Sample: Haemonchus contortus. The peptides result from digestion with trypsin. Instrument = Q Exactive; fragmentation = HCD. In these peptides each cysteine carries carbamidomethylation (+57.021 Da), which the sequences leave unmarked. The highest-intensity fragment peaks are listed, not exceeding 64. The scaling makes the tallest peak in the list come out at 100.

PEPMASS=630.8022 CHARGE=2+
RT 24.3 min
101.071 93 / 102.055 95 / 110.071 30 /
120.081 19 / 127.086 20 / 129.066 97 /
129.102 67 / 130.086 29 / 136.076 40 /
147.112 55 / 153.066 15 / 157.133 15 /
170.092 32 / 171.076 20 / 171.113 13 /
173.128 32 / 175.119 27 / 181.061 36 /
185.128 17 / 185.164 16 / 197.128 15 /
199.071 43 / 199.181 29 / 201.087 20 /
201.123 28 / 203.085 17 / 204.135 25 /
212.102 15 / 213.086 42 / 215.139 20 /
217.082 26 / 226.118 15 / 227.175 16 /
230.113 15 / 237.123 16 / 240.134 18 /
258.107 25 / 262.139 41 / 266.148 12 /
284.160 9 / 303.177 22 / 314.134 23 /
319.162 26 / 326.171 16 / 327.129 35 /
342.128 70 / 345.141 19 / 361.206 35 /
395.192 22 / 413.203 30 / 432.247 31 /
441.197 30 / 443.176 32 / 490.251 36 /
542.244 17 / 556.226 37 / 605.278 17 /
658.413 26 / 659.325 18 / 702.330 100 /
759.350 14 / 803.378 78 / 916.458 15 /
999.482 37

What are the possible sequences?
GAESITPDEVDK
Conf.: almost certain
Not ruled out: nothing close

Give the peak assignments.
147.112 is y1, 262.139 is y2, 361.206 is y3, 490.251 is y4, 605.278 is y5, 702.330 is y6, 803.378 is y7, 916.458 is y8, 129.066 is b2, 258.107 is b3, 345.141 is b4, 129.102 is y1-H2O, 130.086 is y1-NH3, 327.129 is b4-H2O, 101.071 is a2, 230.113 is a3, 314.134 is int. TPD, 342.128 is int. PDE, 441.197 is int. PDEV, 443.176 is int. TPDE, 556.226 is int. PDEVD, 102.055 is imm(E)

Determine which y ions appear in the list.
y1, y2, y3, y4, y5, y6, y7 and y8.

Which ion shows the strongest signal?
The peak at m/z 702.330 belongs to y6, i.e. the last 6 residues (PDEVDK), charge 1+.

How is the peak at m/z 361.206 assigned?
The ion observed at m/z 361.206 is y3. It represents the last 3 residues (VDK), charge 1+.